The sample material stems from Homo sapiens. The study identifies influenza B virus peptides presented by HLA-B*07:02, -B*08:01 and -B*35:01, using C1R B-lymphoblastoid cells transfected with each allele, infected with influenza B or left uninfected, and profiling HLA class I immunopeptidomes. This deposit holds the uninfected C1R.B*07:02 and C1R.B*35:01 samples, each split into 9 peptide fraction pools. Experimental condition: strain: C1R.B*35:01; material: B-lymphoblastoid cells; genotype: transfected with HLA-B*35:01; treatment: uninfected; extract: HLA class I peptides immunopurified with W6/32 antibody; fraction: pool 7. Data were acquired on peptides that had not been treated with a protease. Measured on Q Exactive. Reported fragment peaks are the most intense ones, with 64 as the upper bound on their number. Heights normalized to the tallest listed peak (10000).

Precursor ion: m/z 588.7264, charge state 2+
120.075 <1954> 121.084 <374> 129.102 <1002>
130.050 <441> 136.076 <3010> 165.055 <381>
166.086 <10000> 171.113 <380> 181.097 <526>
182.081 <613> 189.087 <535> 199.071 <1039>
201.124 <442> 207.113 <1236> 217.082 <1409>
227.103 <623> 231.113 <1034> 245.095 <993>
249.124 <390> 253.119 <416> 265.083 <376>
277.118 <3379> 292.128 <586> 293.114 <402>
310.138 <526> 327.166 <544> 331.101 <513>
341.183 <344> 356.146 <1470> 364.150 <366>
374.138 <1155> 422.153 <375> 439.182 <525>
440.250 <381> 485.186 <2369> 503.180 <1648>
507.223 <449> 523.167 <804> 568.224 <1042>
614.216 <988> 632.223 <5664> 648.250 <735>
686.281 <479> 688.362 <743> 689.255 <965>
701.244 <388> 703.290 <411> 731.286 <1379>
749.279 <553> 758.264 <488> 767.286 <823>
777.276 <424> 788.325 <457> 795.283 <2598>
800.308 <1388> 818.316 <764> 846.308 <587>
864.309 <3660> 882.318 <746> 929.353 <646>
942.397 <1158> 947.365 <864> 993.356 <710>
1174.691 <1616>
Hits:
1. M(ox)PEEEYSEF (0.98)
PTMs: oxidation on M1; Elemental formula: C51H69N9O21S; Backbone bonds with an ion: 7 of 8; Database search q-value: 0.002; Protein match: Ras GTPase-activating protein 1 (RASA1, P20936); Residues: 718-726; Protein's organism: Homo sapiens; Residues whose order the peaks leave open: M1-P2
Peak labels:
136.076: Y immonium
166.086: y(1)
181.097: b(2)-64
189.087: internal SE-28
199.071: internal SE-18
217.082: internal SE
227.103: internal PE
245.095: b(2)
277.118: y(2)-18
293.114: internal EY
310.138: b(3)-64
356.146: internal PEE
364.150: y(3)-18
374.138: b(3)
422.153: internal EEY
439.182: b(4)-64
485.186: internal PEEE
503.180: b(4)
568.224: b(5)-64
614.216: b(5)-18
632.223: b(5)
648.250: internal PEEEY
731.286: b(6)-64
767.286: a(6)
777.276: b(6)-18
795.283: b(6)
818.316: b(7)-64
864.309: b(7)-18
882.318: b(7)
947.365: b(8)-64
993.356: b(8)-18